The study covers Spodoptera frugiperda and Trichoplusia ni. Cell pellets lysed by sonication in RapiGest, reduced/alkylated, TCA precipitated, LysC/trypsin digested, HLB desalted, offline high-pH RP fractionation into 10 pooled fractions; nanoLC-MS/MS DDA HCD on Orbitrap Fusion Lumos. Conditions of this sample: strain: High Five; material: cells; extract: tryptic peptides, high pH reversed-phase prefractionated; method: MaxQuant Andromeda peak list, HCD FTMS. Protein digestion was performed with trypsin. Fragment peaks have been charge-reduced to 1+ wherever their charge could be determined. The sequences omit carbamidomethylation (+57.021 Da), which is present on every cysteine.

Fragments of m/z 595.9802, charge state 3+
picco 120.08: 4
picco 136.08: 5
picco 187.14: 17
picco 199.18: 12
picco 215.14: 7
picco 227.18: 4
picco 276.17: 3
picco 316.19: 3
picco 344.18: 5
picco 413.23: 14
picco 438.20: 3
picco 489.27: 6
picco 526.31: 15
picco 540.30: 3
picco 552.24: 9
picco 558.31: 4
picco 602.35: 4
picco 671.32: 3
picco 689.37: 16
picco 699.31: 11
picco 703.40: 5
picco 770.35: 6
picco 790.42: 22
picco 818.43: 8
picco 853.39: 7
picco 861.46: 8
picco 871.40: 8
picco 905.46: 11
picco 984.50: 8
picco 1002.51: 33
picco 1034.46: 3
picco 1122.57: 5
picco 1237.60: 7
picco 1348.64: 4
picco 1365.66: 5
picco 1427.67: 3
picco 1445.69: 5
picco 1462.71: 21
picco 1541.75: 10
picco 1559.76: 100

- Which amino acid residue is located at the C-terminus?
  Arginine (R)

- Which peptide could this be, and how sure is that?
  IIPPQDNFATYLHTR
Posterior probability: 0.99

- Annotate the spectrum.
  1559.76 -> y13, 790.42 -> y6, 1462.71 -> y12, 689.37 -> y5, 526.31 -> y4, 413.23 -> y3, 199.18 -> a2, 699.31 -> PPQDNF internal, 1541.75 -> y13-H2O, 552.24 -> PPQDN internal, 861.46 -> y7, 1237.60 -> y10, 136.08 -> imm Y, 1365.66 -> y11, 1445.69 -> y12-NH3, 1122.57 -> y9, 1348.64 -> y11-NH3, 120.08 -> imm F, 227.18 -> b2, 438.20 -> PPQD internal, 276.17 -> y2

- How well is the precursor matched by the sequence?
  Compared with the calculated m/z (595.9809), the error amounts to -1.2 ppm.

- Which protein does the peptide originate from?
  Endoribonuclease Dicer (LOC113498214, A0A7E5W011, Trichoplusia ni), residues 1793 to 1807; number of other genes with the same peptide: 1.

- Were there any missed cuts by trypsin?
  No, none.

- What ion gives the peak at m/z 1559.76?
  For m/z 1559.76, the assignment is y13: the last 13 residues (PPQDNFATYLHTR), charge 1+.